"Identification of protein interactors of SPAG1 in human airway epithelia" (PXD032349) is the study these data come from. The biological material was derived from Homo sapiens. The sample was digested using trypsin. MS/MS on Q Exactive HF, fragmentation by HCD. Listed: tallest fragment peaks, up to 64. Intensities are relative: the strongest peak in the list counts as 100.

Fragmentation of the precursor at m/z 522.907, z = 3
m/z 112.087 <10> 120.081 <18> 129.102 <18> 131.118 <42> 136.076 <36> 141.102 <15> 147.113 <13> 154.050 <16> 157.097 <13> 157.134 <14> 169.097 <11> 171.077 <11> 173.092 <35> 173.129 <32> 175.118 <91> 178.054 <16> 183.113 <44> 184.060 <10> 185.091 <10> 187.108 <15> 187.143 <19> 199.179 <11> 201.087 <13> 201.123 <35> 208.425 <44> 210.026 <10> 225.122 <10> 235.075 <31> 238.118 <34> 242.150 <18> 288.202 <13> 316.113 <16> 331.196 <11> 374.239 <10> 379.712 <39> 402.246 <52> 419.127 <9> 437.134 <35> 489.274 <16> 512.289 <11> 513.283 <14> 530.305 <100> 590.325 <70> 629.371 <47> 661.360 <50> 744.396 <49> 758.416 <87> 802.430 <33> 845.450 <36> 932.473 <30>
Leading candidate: SM(ox)SDVSAEDVQNLR
Match confidence: high, 99%
Close rivals: none close
Mods: oxidation on M2 | Chemical formula: C61H103N19O27S | Calculated monoisotopic mass: 1565.6992 Da | Matched intensity: 34% | From protein: LIM domain only protein 7 (LMO7, Q8WWI1) | Residues: 704-717 | Taxon: Homo sapiens | Precursor neutral mass: 1565.699 Da | Stretches of unproven order: S1-M2, S3-D4, V5-E8
Fragment assignments: 530.305 y4, 175.118 y1, 402.246 y3, 744.396 y6, 629.371 y5, 437.134 b4, 235.075 b2, 316.113 int AED, 513.283 y4-NH3, 288.202 y2, 512.289 y4-H2O, 171.077 b2-CH4SO, 112.087 immonium R-NH3, 419.127 b4-H2O
Probably mixed in: LSSPATLNSR (2+, m/z 523.28): 201.123 b2, 489.274 y4, 590.325 y5, 661.360 y6, 758.416 y7, 845.450 y8, 932.473 y9